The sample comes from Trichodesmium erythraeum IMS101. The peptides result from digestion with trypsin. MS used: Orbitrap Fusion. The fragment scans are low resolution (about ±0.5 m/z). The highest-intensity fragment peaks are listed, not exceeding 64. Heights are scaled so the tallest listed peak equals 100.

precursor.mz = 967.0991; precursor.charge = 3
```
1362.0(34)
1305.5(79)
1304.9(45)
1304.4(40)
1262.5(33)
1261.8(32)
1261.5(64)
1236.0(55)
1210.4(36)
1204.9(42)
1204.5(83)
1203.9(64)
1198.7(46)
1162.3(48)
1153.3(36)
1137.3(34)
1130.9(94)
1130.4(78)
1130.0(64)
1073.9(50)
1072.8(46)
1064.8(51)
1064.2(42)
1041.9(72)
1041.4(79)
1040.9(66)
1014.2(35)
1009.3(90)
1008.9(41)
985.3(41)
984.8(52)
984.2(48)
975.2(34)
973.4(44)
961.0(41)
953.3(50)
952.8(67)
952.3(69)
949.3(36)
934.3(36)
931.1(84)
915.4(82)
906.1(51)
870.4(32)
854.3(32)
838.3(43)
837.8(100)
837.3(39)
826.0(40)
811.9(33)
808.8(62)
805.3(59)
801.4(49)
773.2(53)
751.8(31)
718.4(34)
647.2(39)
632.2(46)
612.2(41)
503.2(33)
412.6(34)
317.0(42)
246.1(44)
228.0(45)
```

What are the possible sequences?
LNSDFNQLTEEWAERGEM[Oxidation]TEQEAR, near certain, 99%

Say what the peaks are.
246.1: y2 | 503.2: y4 | 632.2: y5 | 1009.3: y8 | 805.3: y13++ | 934.3: y15++ | 984.8: y16++ | 1041.4: y17++ | 1236.0: y20++ | 228.0: b2 | 1162.3: y19++ or b10

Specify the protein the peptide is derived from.
Uncharacterized protein (Tery_2890, Q110L4), residues 41 to 64.